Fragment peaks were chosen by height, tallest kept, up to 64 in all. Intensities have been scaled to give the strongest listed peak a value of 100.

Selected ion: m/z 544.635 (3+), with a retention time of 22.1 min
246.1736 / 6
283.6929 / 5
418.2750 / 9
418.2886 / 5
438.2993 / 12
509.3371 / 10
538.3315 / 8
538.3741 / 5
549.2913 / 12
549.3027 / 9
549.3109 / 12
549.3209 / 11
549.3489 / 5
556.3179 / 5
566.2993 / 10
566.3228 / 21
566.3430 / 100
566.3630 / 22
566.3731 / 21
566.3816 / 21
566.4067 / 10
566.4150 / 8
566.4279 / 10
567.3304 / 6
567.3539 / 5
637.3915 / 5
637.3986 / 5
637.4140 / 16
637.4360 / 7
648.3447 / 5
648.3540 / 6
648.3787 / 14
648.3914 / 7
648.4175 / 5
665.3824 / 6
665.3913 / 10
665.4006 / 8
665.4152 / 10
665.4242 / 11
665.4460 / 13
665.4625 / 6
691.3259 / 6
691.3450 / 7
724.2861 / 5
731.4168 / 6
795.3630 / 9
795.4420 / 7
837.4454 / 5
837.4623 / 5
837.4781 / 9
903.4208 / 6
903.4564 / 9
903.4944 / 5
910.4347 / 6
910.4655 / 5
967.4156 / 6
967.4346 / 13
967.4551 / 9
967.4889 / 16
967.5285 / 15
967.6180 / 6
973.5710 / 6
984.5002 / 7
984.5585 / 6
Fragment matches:
b(6)	566.3430
a(7)	637.4140
b(10)-NH3	967.4889
y(6)	648.3787
b(4)	438.2993
b(6)-NH3	549.3109
b(5)	509.3371
b(7)	665.4152
y(4)	418.2750
y(9)-CH4SO	903.4564
y(9)	967.4551
y(5)	549.3027
b(10)	984.5002
y(7)	795.4420
b(7)-NH3	648.3914
y(2)	246.1736
y(7)-CH4SO	731.4168
y(8)	910.4347
b(9)	837.4623
Best hit: RLPAAGVGDM(+15.99)VMATVK [99%]
Chemical formula: C69H122N20O21S2
Theoretical neutral mass: 1630.8535 Da
Explained intensity: 41%
Order not fixed by the main ion series: R1-A4, A13-T14, V15-K16

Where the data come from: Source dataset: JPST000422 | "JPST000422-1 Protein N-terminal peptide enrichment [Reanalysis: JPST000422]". Experimental condition: run type: fraction series; organism: Homo sapiens; strain: HEK293T; material: cells; extract: TrypN digest, SCX salt gradient fractionation; fraction: SCX fraction 32. Peptides were generated by digestion with trypsin. Instrument for these spectra: Orbitrap Fusion Lumos.